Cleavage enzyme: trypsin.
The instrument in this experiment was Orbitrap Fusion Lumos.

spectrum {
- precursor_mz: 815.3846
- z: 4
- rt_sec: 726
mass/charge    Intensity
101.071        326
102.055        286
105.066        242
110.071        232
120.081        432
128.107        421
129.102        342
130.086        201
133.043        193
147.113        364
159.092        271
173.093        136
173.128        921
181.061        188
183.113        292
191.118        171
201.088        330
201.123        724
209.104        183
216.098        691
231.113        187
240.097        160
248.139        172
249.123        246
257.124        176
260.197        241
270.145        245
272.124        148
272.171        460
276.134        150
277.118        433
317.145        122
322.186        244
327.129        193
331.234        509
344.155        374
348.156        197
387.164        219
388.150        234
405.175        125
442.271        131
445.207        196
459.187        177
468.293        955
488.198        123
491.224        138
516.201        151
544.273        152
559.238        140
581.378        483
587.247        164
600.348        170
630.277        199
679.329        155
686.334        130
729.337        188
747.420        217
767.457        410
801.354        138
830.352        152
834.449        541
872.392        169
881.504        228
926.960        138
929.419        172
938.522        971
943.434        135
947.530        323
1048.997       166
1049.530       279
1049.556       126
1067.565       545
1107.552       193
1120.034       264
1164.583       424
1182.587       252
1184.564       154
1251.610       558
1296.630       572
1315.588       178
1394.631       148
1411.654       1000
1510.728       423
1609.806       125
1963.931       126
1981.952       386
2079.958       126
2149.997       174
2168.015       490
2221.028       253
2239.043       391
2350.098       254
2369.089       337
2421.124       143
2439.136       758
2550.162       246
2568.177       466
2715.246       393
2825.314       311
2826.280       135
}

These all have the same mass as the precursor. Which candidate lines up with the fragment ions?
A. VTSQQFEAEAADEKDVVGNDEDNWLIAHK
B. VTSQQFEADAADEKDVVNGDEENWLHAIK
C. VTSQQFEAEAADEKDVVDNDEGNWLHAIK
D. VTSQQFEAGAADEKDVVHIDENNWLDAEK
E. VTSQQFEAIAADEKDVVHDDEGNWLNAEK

C.

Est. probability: 0.99
Peak labels:
- 147.113: y1
- 260.197: y2
- 331.234: y3
- 468.293: y4
- 581.378: y5
- 767.457: y6
- 881.504: y7
- 938.522: y8
- 1067.565: y9
- 1182.587: y10
- 1296.630: y11
- 1411.654: y12
- 1510.728: y13
- 1609.806: y14
- 926.960: y16 2+
- 1981.952: y17
- 1048.997: y18 2+
- 2168.015: y19
- 2239.043: y20
- 1120.034: y20 2+
- 1184.564: y21 2+
- 2439.136: y22
- 2568.177: y23
- 2715.246: y24
- 201.123: b2
- 544.273: b5
- 129.102: y1-H2O
- 130.086: y1-NH3
- 1049.556: y9-H2O
- 1164.583: y10-H2O
- 1394.631: y12-NH3
- 1963.931: y17-H2O
- 2079.958: y18-NH3
- 2149.997: y19-H2O
- 2221.028: y20-H2O
- 2350.098: y21-H2O
- 2421.124: y22-H2O
- 2550.162: y23-H2O
- 2825.314: y25-H2O
- 2826.280: y25-NH3
- 183.113: b2-H2O
- 270.145: b3-H2O
- 173.128: a2
- 173.093: internal EA-CO
- 201.088: internal EA
- 209.104: internal HA
- 216.098: internal SQ
- 248.139: internal QF-CO
- 249.123: internal FE-CO
- 257.124: internal QQ
- 272.124: internal AEA
- 276.134: internal QF
- 277.118: internal FE
- 317.145: internal TSQ
- 322.186: internal LHA
- 344.155: internal SQQ
- 348.156: internal FEA
- 387.164: internal QFE-H2O
- 405.175: internal QFE
- 445.207: internal TSQQ
- 488.198: internal DEKD
- 491.224: internal SQQF
- 101.071: imm(Q)
- 102.055: imm(E)
- 110.071: imm(H)
- 120.081: imm(F)
- 159.092: imm(W)